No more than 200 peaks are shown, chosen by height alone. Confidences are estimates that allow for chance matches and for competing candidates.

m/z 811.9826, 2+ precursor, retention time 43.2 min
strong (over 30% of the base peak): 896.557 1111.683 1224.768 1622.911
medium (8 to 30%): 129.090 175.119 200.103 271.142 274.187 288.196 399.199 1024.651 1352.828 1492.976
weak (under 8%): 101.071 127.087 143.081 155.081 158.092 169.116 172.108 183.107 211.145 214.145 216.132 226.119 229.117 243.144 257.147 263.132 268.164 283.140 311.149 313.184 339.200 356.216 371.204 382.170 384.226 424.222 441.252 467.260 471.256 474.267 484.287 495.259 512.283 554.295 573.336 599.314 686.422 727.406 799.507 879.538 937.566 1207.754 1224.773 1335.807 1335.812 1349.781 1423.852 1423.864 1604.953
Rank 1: GAAAQLSKPLLVAEVR
Confidence: firm
Competing matches: none in contention
Chemical formula: C72H127N21O21
Precursor mass error: -0.5 ppm
Explained intensity: 65%
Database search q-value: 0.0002
Precursor neutral mass: 1621.951 Da
Assignments: 175.12 is y1, 274.19 is y2, 474.27 is y4, 573.34 is y5, 686.42 is y6, 799.51 is y7, 896.56 is y8, 1024.65 is y9, 1111.68 is y10, 1224.77 is y11, 1352.83 is y12, 1423.86 is y13, 200.10 is b3, 271.14 is b4, 399.20 is b5, 512.28 is b6, 599.31 is b7, 727.41 is b8, 1349.78 is b14, 158.09 is y1-NH3, 879.54 is y8-NH3, 1335.81 is y12-NH3, 382.17 is b5-NH3, 495.26 is b6-NH3, 101.07 is a2, 172.11 is a3, 243.14 is a4, 371.20 is a5, 484.29 is a6, 143.08 is int. AA, 211.15 is int. PL, 229.12 is int. EV, 384.23 is int. AAQL

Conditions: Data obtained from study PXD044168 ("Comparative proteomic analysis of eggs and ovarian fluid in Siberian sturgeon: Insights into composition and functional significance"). The sample material stems from Acipenser baerii. Digestion: trypsin. Data were collected on Orbitrap Exploris 480.